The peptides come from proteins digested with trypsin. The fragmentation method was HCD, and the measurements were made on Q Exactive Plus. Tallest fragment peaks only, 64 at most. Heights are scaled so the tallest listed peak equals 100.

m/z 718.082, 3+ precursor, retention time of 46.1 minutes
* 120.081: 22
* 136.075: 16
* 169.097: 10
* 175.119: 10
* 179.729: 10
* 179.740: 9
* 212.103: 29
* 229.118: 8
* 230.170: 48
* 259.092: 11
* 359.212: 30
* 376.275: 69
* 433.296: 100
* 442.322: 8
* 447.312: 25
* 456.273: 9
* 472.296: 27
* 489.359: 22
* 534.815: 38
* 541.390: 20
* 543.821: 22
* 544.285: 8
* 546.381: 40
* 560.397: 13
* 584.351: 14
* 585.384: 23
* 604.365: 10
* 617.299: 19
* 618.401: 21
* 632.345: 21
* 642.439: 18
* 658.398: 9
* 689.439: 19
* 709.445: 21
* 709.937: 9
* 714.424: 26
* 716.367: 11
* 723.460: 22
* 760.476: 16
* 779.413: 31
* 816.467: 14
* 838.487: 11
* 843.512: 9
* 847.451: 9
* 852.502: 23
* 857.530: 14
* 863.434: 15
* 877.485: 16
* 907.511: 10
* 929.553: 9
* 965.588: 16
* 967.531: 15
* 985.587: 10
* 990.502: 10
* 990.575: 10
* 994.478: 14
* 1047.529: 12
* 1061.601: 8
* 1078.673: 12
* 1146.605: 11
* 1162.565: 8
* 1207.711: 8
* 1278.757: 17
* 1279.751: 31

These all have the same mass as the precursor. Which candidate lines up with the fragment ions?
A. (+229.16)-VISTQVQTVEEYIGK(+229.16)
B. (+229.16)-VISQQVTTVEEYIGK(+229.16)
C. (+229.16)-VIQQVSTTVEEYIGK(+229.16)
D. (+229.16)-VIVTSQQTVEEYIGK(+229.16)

Answer: D
Matching the b and y ions to the spectrum gives 9 for A, 8 for B, 8 for C and 11 for D.

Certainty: 99%
Marked peaks: 376.275 (y(1)), 433.296 (y(2)), 546.381 (y(3)), 709.445 (y(4)), 838.487 (y(5)), 967.531 (y(6)), 442.322 (b(2)), 541.390 (b(3)), 642.439 (b(4)), 857.530 (b(6)), 985.587 (b(7)), 847.451 (y(13)-NH3(2+)), 136.075 (imm. Y), 230.170 (cleaved tag)
Looks chimeric with: (+229.16)-ETTAFPNPAMFVGEQQR (3+, m/z 718.03): 175.119 (y(1)), 617.299 (y(5)), 632.345 (b(4)), 716.367 (y(6)), 779.413 (b(5)), 863.434 (y(7)), 990.502 (b(7)), 994.478 (y(8)), 1162.565 (y(10))